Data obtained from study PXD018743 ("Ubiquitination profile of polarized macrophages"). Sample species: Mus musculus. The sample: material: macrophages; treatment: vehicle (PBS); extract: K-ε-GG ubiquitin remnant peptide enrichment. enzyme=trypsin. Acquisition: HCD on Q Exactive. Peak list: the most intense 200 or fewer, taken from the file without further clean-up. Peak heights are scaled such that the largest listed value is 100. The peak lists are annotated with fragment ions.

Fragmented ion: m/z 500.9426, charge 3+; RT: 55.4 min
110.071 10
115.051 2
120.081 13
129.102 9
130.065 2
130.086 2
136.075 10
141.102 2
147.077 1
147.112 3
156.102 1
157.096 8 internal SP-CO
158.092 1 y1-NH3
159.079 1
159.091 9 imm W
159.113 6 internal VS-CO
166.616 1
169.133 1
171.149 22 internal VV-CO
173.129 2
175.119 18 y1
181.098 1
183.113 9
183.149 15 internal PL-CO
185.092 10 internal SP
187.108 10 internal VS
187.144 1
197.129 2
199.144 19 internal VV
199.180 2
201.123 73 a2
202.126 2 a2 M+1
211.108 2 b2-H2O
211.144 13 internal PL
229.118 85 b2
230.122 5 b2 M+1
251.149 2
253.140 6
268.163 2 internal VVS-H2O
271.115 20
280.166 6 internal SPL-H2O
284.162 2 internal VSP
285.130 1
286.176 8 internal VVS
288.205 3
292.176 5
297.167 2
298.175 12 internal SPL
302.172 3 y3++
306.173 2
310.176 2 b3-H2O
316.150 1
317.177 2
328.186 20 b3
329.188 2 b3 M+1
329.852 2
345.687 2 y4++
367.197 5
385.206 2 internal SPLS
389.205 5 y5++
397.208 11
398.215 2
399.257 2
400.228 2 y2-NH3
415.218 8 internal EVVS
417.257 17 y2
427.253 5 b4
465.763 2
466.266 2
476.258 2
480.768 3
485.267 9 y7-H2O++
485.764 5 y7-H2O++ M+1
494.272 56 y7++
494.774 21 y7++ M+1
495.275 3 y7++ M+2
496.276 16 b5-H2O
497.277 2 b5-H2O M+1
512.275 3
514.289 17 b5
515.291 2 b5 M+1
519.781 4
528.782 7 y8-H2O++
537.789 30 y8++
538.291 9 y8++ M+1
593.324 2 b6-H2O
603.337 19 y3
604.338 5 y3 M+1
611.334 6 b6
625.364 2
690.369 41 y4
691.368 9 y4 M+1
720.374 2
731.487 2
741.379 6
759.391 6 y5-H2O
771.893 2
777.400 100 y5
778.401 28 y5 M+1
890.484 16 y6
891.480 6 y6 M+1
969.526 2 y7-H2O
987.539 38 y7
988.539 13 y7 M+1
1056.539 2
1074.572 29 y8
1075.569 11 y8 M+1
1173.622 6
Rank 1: VEVVSPLSSWK[GG]R [99%]
Modifications: a diglycine remnant of ubiquitin on K11; Mass error: -2.4 ppm; Backbone bonds with an ion: 10 of 11; Source protein: GPI-anchor transamidase component PIGU (Pigu, Q8K358); Organism: Mus musculus; Precursor neutral mass: 1499.806 Da